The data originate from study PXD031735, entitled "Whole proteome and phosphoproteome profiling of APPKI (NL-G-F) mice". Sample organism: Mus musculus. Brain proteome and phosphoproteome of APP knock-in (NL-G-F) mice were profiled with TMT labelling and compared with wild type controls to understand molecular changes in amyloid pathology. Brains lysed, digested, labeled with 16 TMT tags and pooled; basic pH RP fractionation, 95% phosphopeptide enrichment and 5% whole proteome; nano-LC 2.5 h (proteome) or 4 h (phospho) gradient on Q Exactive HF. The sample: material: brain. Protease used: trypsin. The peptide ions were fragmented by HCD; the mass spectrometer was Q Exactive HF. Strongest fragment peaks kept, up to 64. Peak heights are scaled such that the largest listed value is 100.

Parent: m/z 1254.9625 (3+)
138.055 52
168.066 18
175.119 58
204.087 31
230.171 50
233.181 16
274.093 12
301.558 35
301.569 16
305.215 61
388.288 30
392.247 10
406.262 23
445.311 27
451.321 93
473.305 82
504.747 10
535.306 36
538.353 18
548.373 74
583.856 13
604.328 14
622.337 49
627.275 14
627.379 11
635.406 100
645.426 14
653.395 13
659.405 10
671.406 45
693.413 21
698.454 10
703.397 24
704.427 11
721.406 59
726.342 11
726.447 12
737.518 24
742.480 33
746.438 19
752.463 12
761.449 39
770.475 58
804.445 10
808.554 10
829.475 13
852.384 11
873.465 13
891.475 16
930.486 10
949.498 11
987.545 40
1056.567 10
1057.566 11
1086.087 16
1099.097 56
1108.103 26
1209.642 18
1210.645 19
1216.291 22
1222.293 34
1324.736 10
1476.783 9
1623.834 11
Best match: (tmtpro)-K(tmtpro)AEGATLSNATGAVESTSQAGDRGS(ph)VSSYDR with an M+2 precursor (80%); else none of these (20%)
Neutral mass: 3761.866 Da (M+2 peak)
Peak annotations: 175.119 (y1); 305.215 (tag ion); 504.747 (y9-H3PO4++); 583.856 (b6++); 627.275 (y5); 726.342 (y6); 737.518 (b1); 808.554 (b2); 852.384 (y8-H3PO4); 1099.097 (b17++)